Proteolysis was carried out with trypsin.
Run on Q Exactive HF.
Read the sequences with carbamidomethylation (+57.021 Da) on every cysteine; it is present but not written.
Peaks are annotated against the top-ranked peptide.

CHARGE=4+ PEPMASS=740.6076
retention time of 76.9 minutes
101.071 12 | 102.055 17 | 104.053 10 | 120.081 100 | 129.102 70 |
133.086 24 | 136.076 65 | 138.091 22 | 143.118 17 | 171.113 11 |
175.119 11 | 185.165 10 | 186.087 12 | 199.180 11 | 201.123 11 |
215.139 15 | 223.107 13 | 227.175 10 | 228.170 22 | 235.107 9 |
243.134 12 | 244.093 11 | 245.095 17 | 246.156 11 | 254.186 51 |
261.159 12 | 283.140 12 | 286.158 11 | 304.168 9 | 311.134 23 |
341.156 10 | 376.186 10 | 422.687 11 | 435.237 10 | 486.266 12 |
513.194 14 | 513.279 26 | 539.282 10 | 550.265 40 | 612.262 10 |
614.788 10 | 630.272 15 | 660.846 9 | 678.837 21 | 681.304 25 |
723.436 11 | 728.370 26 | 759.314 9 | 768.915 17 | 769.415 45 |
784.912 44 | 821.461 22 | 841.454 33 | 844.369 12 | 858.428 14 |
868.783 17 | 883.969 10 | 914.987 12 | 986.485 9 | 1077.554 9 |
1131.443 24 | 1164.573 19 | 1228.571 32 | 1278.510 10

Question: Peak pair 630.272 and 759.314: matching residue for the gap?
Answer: gap=129.042; residue=glutamate (E); residue mass=129.043

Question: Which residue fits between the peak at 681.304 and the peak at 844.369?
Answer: gap=163.065; residue=tyrosine (Y); residue mass=163.063

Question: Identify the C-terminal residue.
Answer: Arginine (R).

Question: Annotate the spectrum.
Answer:
175.119	y1 +R
435.237	y3 +IM[Oxidation]
550.265	y4 +D
681.304	y5 +M
341.156	y5^2
844.369	y6 +Y
422.687	y6^2
1228.571	y10
614.788	y10^2
678.837	y11^2 +K
728.370	y12^2 +V
784.912	y13^2 +I
841.454	y14^2 +L
914.987	y15^2 +F
630.272	b6
759.314	b7 +E
1131.443	b11
1278.510	b12 +F
486.266	y4-CH4SO
1164.573	y10-CH4SO
311.134	b3-H2O
513.194	b5-H2O
612.262	b6-H2O
102.055	a1
199.180	LI-CO internal
201.123	SL internal
227.175	LI internal
228.170	VK internal
244.093	GAD internal
261.159	FL internal
376.186	DFL internal
101.071	immonium Q
104.053	immonium M
120.081	immonium F
136.076	immonium Y

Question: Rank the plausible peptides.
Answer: EAQSDVEEGADFLIVKPSLSYMDIM[Oxidation]R
ID confidence: 99%

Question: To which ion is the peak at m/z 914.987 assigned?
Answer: The annotation at m/z 914.987 is y15^2, which stands for the last 15 residues (FLIVKPSLSYMDIMR), charge 2+.